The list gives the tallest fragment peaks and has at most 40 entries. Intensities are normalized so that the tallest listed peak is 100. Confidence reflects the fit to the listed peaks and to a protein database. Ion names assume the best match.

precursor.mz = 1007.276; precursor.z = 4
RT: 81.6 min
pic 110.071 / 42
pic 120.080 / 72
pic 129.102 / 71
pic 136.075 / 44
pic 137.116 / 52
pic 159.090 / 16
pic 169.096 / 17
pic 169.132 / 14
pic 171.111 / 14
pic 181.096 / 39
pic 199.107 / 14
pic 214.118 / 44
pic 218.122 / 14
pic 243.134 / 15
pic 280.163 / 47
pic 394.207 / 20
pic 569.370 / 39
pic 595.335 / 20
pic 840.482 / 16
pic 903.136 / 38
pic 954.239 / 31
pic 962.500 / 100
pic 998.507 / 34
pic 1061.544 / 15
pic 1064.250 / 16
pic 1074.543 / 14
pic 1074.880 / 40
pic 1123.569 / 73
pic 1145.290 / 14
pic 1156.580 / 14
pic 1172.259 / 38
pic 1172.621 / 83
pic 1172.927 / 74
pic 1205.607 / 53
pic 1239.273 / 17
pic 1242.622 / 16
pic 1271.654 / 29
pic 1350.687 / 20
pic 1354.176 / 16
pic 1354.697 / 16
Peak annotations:
962.50 → y8
595.34 → y10^2 +KV
903.14 → y24^3
1172.26 → y31^3
214.12 → b2 +VN
394.21 → b4-18
120.08 → Imm-F
Suggested sequence: VNPTVFFDIAVDGEPLGRVSFELFADKVPKTAENFR with an M+1 precursor
Match confidence: 60%
Other contenders: something unlisted, 40%
Measured neutral mass: 4025.075 Da (M+1 peak)

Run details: The sample was obtained from Homo sapiens. The sample: material: cell lysate; method: SILAC, Q Exactive; silac pair: MCF-10A vs MCF-7. Proteolysis: trypsin. Peptide fragmentation: HCD.